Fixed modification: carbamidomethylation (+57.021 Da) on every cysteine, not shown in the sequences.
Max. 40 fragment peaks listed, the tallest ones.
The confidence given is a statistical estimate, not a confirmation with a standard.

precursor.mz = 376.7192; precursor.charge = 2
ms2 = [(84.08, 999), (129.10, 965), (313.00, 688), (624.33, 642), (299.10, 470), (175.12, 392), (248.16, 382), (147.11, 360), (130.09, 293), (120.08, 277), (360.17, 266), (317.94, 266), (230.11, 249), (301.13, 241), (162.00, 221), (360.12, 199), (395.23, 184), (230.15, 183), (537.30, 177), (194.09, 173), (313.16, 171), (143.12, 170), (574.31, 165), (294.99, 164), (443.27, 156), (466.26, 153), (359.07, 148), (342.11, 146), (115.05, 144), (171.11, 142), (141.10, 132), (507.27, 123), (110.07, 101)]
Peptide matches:
  KSAAFTK	near certain
Molecular formula: C34H57N9O10; Calculated monoisotopic mass: 751.4228 Da; Error: +1.3 ppm; Bonds covered: 6 of 6; From protein: Myosin-binding protein C, fast-type (Mybpc2, Q5XKE0); Position in protein: 249-255; Taxon: Mus musculus; Residues whose order the peaks leave open: none
Interpreted peaks: y1 +K = 147.11 | y2 +T = 248.16 | y3 +F = 395.23 | y4 +A = 466.26 | y5 +A = 537.30 | y6 +S = 624.33 | y1-H2O = 129.10 | y1-NH3 = 130.09 | y2-H2O = 230.15 | int(SAA) = 230.11 | Imm-K-NH3 = 84.08 | Imm-F = 120.08

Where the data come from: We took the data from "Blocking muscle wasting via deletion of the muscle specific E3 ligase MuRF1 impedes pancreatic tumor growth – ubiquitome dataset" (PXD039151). The biological material was derived from Mus musculus. Tibialis anterior muscles pooled per group (3-6 mice), proteins extracted and trypsin digested, diGly (K-ε-GG) peptides enriched with the PTMScan Ubiquitin Remnant Motif kit, LC-MS/MS on Orbitrap Fusion Lumos. Recorded for this sample: material: tibialis anterior muscle (pooled); extract: diGly (K-ε-GG) ubiquitin remnant peptide enrichment. Proteolysis was carried out with trypsin. Peptides were fragmented with HCD and the spectra were recorded on Orbitrap Fusion Lumos.